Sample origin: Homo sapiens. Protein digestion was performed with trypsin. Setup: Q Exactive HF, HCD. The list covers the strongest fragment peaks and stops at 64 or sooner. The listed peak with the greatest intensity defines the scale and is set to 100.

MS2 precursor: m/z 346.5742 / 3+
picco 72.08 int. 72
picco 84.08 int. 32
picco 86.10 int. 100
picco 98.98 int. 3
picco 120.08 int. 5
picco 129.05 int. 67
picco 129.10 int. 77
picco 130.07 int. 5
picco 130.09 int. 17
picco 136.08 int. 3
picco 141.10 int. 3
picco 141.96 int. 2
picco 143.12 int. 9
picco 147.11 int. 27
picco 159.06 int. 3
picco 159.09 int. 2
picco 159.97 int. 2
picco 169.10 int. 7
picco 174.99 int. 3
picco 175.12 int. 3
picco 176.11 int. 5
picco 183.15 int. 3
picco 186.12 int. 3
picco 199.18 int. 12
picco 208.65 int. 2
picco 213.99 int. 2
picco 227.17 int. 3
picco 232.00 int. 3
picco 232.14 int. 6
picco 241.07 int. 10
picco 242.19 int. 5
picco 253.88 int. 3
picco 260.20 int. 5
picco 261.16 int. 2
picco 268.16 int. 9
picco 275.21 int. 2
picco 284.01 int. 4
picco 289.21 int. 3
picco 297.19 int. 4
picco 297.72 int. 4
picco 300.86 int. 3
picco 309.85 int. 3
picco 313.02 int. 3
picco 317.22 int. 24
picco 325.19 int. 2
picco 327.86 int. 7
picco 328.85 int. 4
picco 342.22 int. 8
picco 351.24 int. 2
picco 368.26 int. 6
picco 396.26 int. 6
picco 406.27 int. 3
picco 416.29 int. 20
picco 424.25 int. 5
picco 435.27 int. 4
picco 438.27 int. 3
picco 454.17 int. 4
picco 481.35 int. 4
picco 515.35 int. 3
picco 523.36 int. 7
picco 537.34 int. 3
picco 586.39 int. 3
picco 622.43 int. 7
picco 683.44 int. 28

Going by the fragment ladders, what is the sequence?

Precursor m/z = 346.5742, charge = 3+, neutral mass = 1036.701 Da.

For the y series, read from the C-terminus and start from water plus a proton (19.018):
y1 147.11: +128.09 = K
y2 260.20: +113.09 = L/I
y3 317.22: +57.02 = G
y4 416.29: +99.07 = V
y5 515.35: +99.06 = V
y6 586.39: +71.04 = A
y7 683.44: +97.05 = P
Step from the last y ion to MH+: 354.27 = a gap of unknown composition

From a start of one proton (1.007), the b ions read from the N-terminal end:
b2 227.17: +226.16 = a gap consistent with L/I + L/I
b(n) 523.36: +296.19 = a gap of unknown composition
b(n) 622.43: +99.07 = V

b 227.17 plus y 683.44 differs from the neutral mass plus two protons by 128.11 = K

Sequence with mass gaps: (226.16 Da)KPAVVGLK. L = Leu or Ile.

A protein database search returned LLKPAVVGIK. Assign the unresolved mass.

Gap 226.16 -> LL (226.168)
Its calculated mass is 1036.701 Da, and the precursor gives 1036.701.

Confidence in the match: 99%
Marked peaks: Imm-V at 72.08, Imm-K-NH3 at 84.08, Imm-L/I at 86.10, y1-H2O at 129.10, y1-NH3 at 130.09, internal PA-CO at 141.10, y1 at 147.11, internal PA at 169.10, a2 at 199.18, y4^2 at 208.65, b2 at 227.17, y2-H2O at 242.19, y2 at 260.20, internal PAV at 268.16, internal KPA at 297.19, y3 at 317.22, y7^2 at 342.22, internal KPAV at 396.26, y8^2 at 406.27, y4 at 416.29, internal PAVVG at 424.25, y5 at 515.35, b5 at 523.36, internal PAVVGI at 537.34, y6 at 586.39, b6 at 622.43, y7 at 683.44